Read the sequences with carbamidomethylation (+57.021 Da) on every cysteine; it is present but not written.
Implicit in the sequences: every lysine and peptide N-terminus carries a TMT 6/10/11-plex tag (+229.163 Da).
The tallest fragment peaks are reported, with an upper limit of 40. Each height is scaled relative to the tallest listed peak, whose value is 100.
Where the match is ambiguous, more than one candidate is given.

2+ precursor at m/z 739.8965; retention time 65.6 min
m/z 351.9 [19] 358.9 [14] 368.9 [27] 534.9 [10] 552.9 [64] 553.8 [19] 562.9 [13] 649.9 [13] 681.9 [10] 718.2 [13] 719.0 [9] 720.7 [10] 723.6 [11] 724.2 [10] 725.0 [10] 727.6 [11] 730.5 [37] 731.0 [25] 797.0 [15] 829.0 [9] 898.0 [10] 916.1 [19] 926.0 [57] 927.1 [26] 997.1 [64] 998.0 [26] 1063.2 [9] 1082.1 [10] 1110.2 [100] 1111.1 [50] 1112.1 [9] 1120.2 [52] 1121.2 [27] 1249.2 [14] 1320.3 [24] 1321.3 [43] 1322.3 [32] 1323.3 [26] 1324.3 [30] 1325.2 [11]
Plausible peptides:
1. EGFSFEALPPR	0.99
Modifications: only the fixed ones; Molecular formula: C66[13C]4H104N15[15N]O19; Calculated mass: 1477.7768 Da; Matched intensity: 69%; Protein match: A disintegrin and metalloproteinase with thrombospondin motifs 5 (ADAMTS5, Q9UNA0); Residues: 196-206; Organism: Homo sapiens; Observed mass: 1477.778 Da; Stretches of unproven order: P9-R11
Matched peaks: y(3)-NH3 = 351.9 | b(1) = 358.9 | y(3) = 368.9 | a(3) = 534.9 | y(5) = 552.9 | y(5) isotope = 553.8 | b(3) = 562.9 | b(4) = 649.9 | y(6) = 681.9 | precursor-H2O++ = 730.5 | b(5) = 797.0 | y(7) = 829.0 | y(8) = 916.1 | b(6) = 926.0 | b(6) isotope = 927.1 | b(7) = 997.1 | b(7) isotope = 998.0 | y(9) = 1063.2 | b(8) = 1110.2 | b(8) isotope = 1111.1 | y(10) = 1120.2 | y(10) isotope = 1121.2

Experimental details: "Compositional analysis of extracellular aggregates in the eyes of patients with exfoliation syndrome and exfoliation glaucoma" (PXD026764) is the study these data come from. The biological material was derived from Homo sapiens. Conditions of this sample: material: lens capsule; fraction: 23% acetonitrile elution step. Enzyme: trypsin. Which instrument and fragmentation? Orbitrap Fusion and CID. Expect fragment mass errors of up to 0.5 m/z.